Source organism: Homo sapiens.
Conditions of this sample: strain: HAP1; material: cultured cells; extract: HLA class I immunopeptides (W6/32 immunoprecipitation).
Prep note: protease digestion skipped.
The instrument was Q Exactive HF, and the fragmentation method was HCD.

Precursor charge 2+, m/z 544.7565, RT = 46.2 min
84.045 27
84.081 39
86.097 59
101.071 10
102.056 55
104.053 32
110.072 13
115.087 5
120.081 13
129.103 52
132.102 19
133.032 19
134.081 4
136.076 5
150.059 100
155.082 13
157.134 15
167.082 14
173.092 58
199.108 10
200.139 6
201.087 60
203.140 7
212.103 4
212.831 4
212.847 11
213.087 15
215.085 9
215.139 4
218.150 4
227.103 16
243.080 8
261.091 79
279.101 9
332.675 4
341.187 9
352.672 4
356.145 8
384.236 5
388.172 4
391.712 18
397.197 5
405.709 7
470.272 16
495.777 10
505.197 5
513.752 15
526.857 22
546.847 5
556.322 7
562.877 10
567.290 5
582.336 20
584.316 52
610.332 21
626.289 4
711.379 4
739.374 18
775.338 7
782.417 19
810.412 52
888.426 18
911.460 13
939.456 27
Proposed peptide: AELRNPEEM
Conf.: almost certain
Molecular formula: C44H73N13O17S; Matched intensity: 64%; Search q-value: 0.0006; From protein: Tubulin-specific chaperone D (TBCD, Q9BTW9); Position in protein: 762-770; Protein's organism: Homo sapiens; Observed mass: 1087.498 Da; Residues whose order the peaks leave open: A1-E2
Ion assignments:
Imm-E-H2O: 84.045
Imm-L/I: 86.097
Imm-E: 102.056
Imm-M: 104.053
y1: 150.059
a2: 173.092
internal PE-CO: 199.108
b2: 201.087
internal NP: 212.103
internal PE: 227.103
y2-H2O: 261.091
y2: 279.101
b6-NH3²⁺: 332.675
b6²⁺: 341.187
internal PEE: 356.145
internal LRN: 384.236
y6²⁺: 388.172
b7-NH3²⁺: 397.197
b7²⁺: 405.709
b4: 470.272
y4: 505.197
a5: 556.322
b5-NH3: 567.290
b5: 584.316
y6: 775.338
a7: 782.417
b7: 810.412
y7: 888.426
a8: 911.460
b8: 939.456